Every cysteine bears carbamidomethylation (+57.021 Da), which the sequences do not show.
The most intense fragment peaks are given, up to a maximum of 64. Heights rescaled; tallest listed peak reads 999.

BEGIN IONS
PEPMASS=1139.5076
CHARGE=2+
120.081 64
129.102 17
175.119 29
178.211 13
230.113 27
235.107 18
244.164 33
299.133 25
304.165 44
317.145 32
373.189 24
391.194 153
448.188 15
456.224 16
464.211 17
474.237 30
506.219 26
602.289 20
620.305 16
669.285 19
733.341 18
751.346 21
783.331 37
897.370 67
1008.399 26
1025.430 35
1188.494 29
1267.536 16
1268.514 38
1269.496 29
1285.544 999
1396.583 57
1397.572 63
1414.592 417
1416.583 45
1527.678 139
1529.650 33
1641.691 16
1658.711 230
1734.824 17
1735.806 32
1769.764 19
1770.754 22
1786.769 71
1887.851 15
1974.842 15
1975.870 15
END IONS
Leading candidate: GVFSTQMIEPYQNNYDSER
Certainty: 0.99
Chemical formula: C98H144N26O35S
Calculated monoisotopic mass: 2277.0008 Da
Cleavages seen: 15 of 18
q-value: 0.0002
Protein match: Caspase Dronc (LOC113504482, A0A2H4WW93)
Residues: 33-51
Measured neutral mass: 2277.001 Da
Peak annotations: 120.08 = imm. F | 129.10 = a2+ | 175.12 = y1+ | 230.11 = internal-TQ | 235.11 = internal-FS | 299.13 = internal-STQ-H2O | 304.17 = b3+ | 317.15 = internal-STQ | 373.19 = b4-H2O+ | 391.19 = b4+ | 448.19 = internal-STQM | 464.21 = internal-FSTQ | 474.24 = b5-H2O+ | 506.22 = y4+ | 602.29 = b6-H2O+ | 620.31 = b6+ | 669.29 = y5+ | 733.34 = b7-H2O+ | 751.35 = b7+ | 783.33 = y6+ | 897.37 = y7+ | 1008.40 = y8-NH3+ | 1025.43 = y8+ | 1188.49 = y9+ | 1267.54 = y10-H2O+ | 1268.51 = y10-NH3+ | 1285.54 = y10+ | 1396.58 = y11-H2O+ | 1397.57 = y11-NH3+ | 1414.59 = y11+ | 1527.68 = y12+ | 1641.69 = y13-NH3+ | 1658.71 = y13+ | 1786.77 = y14+ | 1974.84 = b17+

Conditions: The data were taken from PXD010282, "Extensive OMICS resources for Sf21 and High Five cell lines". The study covers Spodoptera frugiperda and Trichoplusia ni. Sample conditions: strain: High Five; material: cells; extract: tryptic peptides, high pH reversed-phase prefractionated; method: MaxQuant Andromeda peak list, HCD FTMS. Proteins were cut into peptides with trypsin. Fragment peaks have been charge-reduced to 1+ wherever their charge could be determined.